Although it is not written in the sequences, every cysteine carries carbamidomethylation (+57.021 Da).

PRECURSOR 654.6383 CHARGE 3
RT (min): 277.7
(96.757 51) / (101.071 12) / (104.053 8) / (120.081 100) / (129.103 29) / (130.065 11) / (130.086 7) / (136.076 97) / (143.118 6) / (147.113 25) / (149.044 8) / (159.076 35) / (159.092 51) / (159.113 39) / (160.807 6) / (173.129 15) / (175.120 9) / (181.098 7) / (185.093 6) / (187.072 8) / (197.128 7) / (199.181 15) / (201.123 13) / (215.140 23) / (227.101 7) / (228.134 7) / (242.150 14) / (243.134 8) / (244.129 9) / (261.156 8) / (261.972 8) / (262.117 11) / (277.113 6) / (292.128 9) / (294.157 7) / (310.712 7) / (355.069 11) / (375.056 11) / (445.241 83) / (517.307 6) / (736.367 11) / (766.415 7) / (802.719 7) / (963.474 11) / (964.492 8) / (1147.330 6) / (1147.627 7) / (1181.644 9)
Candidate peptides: {"DATTNYWFGGIYQPSNK": "90%"}
Formula: C90H124N22O28; Mass error: -1.3 ppm; Share of listed intensity explained: 59%; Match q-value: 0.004; Precursor neutral mass: 1960.893 Da
Fragment matches: 147.113 = y1; 261.156 = y2; 445.241 = y4; 736.367 = y6; 187.072 = b2; 129.103 = y1-H2O; 130.086 = y1-NH3; 244.129 = y2-NH3; 159.076 = a2; 185.093 = int(PS); 228.134 = int(GGI); 262.117 = int(FGG); 292.128 = int(YQ); 101.071 = Q immonium; 120.081 = F immonium; 136.076 = Y immonium; 159.092 = W immonium

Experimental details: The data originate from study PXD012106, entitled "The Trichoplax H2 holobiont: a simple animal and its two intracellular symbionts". The sample originates from Trichoplax sp. H2. FASP digestion of pooled Trichoplax (10 or 30 animals), 0.8-3 ug peptide, nanoLC 75 cm C18 column with 460 min gradient, Q Exactive Plus. Enzyme used for proteolysis: trypsin. Tandem mass spectra were obtained by HCD.